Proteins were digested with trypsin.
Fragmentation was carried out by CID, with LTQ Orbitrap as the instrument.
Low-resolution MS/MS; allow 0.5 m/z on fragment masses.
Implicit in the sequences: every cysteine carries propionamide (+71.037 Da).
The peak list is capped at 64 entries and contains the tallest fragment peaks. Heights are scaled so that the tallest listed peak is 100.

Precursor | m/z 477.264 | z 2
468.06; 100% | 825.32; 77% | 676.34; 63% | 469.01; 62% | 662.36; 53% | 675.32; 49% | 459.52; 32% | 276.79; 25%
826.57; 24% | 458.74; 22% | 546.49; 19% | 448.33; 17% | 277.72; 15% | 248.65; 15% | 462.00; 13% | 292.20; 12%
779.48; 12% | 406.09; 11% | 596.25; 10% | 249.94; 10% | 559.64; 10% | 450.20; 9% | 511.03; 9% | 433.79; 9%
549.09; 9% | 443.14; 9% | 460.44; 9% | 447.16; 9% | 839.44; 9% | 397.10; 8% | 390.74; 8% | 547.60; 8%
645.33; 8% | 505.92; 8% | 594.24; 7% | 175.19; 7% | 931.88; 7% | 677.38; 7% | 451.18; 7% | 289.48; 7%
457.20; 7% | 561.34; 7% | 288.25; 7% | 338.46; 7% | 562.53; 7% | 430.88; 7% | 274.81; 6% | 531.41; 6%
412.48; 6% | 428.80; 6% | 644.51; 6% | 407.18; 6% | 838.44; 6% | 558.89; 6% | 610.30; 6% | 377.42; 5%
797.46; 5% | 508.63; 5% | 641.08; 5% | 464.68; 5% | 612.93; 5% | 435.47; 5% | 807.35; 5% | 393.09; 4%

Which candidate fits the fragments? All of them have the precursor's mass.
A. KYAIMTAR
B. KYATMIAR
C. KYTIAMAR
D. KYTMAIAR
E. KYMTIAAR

C, namely KYTIAMAR.

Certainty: 99%
What each peak is: 175.19 y1 | 448.33 y4 | 561.34 y5 | 662.36 y6 | 825.32 y7 | 292.20 b2 | 779.48 b7 | 645.33 y6-NH3 | 807.35 y7-H2O | 468.06 precursor-H2O++